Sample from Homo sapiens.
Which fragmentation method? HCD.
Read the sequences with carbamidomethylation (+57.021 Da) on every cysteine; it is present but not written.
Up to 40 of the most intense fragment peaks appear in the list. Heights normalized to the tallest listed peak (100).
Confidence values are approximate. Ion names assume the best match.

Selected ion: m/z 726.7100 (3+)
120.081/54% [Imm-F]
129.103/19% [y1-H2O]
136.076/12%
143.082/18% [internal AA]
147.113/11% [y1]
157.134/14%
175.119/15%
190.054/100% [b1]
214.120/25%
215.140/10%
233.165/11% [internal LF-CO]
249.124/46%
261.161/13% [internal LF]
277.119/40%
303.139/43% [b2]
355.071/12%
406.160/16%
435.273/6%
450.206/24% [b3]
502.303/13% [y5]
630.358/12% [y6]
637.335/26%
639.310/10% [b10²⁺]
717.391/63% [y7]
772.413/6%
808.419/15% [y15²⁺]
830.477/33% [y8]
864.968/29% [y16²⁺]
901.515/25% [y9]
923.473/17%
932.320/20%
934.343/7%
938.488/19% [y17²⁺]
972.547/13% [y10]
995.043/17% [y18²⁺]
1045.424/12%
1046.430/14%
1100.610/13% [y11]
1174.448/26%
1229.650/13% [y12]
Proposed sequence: (+42.01)-M(+15.99)LFLEEKEQAALSQANGIK (prob. 0.99)
PTMs: acetylation on the N-terminus and oxidation on M1 | Theoretical neutral mass: 2177.1038 Da | Bond coverage: 13 of 18 | Measured neutral mass: 2177.108 Da